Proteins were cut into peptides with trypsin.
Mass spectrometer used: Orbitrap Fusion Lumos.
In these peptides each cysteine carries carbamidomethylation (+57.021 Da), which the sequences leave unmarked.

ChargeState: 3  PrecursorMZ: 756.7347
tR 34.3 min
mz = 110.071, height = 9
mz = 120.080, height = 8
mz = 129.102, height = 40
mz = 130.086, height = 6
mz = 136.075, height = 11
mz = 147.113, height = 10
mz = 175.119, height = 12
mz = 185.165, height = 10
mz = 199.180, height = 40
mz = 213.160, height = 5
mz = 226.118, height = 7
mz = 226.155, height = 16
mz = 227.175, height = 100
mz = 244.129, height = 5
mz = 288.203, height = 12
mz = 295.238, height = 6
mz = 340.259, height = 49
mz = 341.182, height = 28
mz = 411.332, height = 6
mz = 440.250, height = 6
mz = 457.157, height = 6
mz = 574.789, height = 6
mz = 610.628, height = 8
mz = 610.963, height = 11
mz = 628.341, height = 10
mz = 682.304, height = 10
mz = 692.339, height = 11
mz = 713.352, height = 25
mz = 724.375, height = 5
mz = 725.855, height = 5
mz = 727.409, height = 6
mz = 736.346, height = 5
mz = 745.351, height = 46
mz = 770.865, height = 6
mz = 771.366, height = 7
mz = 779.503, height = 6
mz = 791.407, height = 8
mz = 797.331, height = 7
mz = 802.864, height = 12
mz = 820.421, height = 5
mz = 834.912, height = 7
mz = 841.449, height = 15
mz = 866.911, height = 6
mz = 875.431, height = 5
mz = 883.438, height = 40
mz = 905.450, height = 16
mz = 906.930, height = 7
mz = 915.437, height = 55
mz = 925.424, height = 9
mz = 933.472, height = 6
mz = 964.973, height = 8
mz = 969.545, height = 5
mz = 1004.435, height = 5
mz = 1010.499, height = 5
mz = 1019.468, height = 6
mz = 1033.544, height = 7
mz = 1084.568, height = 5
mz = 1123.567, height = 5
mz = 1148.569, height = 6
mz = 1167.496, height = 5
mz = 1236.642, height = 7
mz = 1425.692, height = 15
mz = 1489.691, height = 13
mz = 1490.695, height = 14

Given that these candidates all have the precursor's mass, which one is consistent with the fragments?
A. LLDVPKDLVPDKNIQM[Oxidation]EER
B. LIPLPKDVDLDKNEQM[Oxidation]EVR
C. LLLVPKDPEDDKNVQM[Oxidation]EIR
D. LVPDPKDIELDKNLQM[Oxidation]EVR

The answer is C.

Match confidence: 0.99
Annotated peaks: 175.119 [y1] | 288.203 [y2] | 692.339 [y5] | 791.407 [y6] | 905.450 [y7] | 1033.544 [y8] | 1148.569 [y9] | 574.789 [y9++] | 1489.691 [y12] | 745.351 [y12++] | 802.864 [y13++] | 866.911 [y14++] | 915.437 [y15++] | 964.973 [y16++] | 227.175 [b2] | 340.259 [b3] | 779.503 [b7] | 628.341 [y5-CH4SO] | 727.409 [y6-CH4SO] | 841.449 [y7-CH4SO] | 969.545 [y8-CH4SO] | 1084.568 [y9-CH4SO] | 1425.692 [y12-CH4SO] | 713.352 [y12-CH4SO++] | 736.346 [y12-H2O++] | 770.865 [y13-CH4SO++] | 834.912 [y14-CH4SO++] | 883.438 [y15-CH4SO++] | 906.930 [y15-NH3++] | 199.180 [a2] | 185.165 [int(LV-CO)] | 213.160 [int(LV)] | 226.155 [int(PK)] | 244.129 [int(KD)] | 341.182 [int(PKD)] | 440.250 [int(VPKD)] | 457.157 [int(DPED)] | 682.304 [int(PKDPED)] | 771.366 [y13-CH4SO++ isotope] | 1490.695 [y12 isotope]